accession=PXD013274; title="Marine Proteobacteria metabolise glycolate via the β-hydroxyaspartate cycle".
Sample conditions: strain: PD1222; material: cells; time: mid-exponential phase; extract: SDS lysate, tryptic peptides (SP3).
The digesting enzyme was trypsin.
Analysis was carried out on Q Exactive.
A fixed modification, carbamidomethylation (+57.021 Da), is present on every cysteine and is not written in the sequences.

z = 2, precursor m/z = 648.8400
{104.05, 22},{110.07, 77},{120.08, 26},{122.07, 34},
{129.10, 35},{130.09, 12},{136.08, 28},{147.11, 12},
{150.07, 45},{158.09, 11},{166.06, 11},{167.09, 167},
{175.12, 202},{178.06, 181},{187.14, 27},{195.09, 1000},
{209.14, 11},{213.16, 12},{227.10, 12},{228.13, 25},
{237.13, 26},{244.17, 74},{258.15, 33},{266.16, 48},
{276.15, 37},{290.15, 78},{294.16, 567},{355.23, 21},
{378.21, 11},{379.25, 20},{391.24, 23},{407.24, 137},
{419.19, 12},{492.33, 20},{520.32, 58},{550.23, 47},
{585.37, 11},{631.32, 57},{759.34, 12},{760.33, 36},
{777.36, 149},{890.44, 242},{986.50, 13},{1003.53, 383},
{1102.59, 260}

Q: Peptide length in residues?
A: 11 residues.

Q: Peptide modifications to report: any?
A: Negative.

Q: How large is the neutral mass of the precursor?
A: The value is 1295.665 Da, the product of (m/z − 1.00728) and 2.

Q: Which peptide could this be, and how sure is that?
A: GHVLLQVMEDR
Probability: 0.99
Close rivals: -

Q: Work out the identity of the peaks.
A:
  175.12 y1
  290.15 y2
  419.19 y3
  550.23 y4
  777.36 y6
  890.44 y7
  1003.53 y8
  1102.59 y9
  195.09 b2
  294.16 b3
  407.24 b4
  520.32 b5
  158.09 y1-NH3
  760.33 y6-NH3
  986.50 y8-NH3
  276.15 b3-H2O
  167.09 a2
  266.16 a3
  379.25 a4
  492.33 a5
  209.14 internal HV-CO
  213.16 internal VL
  228.13 internal QV
  237.13 internal HV
  355.23 internal LLQ
  104.05 Imm-M
  110.07 Imm-H

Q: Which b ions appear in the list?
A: b2, b3, b4 and b5.